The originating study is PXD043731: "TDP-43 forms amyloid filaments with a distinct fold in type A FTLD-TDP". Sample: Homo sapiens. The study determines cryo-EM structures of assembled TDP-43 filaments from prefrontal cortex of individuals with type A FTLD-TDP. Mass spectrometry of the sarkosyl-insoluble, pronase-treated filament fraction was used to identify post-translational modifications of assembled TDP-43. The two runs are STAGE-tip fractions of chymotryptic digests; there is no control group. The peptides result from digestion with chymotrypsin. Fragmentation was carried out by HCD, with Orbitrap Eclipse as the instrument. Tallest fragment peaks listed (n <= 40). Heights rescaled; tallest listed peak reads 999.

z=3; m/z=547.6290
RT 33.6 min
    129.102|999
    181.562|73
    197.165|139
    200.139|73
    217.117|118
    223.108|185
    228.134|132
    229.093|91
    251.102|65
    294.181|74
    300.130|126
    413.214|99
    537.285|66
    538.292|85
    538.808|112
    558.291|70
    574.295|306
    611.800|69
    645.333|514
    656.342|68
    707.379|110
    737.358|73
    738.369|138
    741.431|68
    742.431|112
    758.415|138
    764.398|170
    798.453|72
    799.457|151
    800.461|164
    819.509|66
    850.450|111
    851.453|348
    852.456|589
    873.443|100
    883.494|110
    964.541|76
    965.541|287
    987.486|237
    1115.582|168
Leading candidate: INNAIKNDLASRNPT
Estimated confidence: 0.99
Calculated mass: 1639.8642 Da; Precursor mass error: +0.6 ppm; Cleavages seen: 10 of 14; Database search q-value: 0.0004; Measured neutral mass: 1639.865 Da; Residues whose order the peaks leave open: N3-A4, S11-N13, P14-T15
Matched peaks:
| m/z | ion |
|---|---|
| 645.33 | y6 |
| 574.30 | y5 |
| 987.49 | y9 |
| 764.40 | y14²⁺ |
| 1115.58 | y10 |
| 758.42 | y7 |
| 228.13 | b2 |
| 300.13 | internal NNA |
| 217.12 | y2 |
| 707.38 | y13²⁺ |
| 873.44 | y8 |
| 413.21 | b4 |
| 200.14 | a2 |
| 558.29 | y10²⁺ |